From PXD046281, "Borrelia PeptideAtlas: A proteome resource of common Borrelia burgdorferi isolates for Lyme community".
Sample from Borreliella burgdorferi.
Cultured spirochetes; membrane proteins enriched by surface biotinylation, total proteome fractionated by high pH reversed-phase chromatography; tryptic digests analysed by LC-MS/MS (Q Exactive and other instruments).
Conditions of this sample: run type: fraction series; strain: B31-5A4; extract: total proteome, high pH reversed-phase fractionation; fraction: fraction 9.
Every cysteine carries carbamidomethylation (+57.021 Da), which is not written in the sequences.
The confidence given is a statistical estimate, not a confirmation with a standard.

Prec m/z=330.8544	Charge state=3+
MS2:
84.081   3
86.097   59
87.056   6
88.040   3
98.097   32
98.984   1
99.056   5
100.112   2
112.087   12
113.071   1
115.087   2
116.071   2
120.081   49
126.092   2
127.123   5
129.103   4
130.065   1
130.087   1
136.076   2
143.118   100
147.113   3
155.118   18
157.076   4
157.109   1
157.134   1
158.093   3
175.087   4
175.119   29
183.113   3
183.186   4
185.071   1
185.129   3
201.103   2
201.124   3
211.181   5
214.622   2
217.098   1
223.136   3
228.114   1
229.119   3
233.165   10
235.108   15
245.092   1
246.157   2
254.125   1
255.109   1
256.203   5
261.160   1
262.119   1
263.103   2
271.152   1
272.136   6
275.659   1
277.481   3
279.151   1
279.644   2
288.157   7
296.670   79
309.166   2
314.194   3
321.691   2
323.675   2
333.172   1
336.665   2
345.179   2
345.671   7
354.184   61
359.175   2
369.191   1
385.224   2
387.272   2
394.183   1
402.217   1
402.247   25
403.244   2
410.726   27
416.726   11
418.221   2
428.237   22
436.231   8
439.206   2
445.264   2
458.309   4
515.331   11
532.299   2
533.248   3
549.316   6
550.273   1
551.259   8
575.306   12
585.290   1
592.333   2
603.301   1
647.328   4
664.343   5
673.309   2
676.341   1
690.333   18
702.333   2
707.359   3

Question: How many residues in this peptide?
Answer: 7 amino acid residues.

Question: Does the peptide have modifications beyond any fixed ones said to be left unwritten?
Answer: Yes: acetylation on the N-terminus and deamidation on N4.

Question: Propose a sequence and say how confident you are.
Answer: [Acetyl]-LKRN[Deamidated]FNR - fairly high, 95%

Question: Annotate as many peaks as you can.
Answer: [(175.119, "y1 +R"), (436.231, "y3 +FN"), (551.259, "y4 +N[Deamidated]"), (707.359, "y5 +R"), (354.184, "y5 2+"), (279.151, "y6 3+ +K"), (157.109, "y1-H2O"), (158.093, "y1-NH3"), (271.152, "y2-H2O"), (272.136, "y2-NH3"), (418.221, "y3-H2O"), (533.248, "y4-H2O"), (690.333, "y5-NH3"), (345.671, "y5-NH3 2+"), (256.203, "a2"), (84.081, "Imm-K-NH3"), (86.097, "Imm-L/I"), (87.056, "Imm-N"), (112.087, "Imm-R-NH3"), (120.081, "Imm-F")]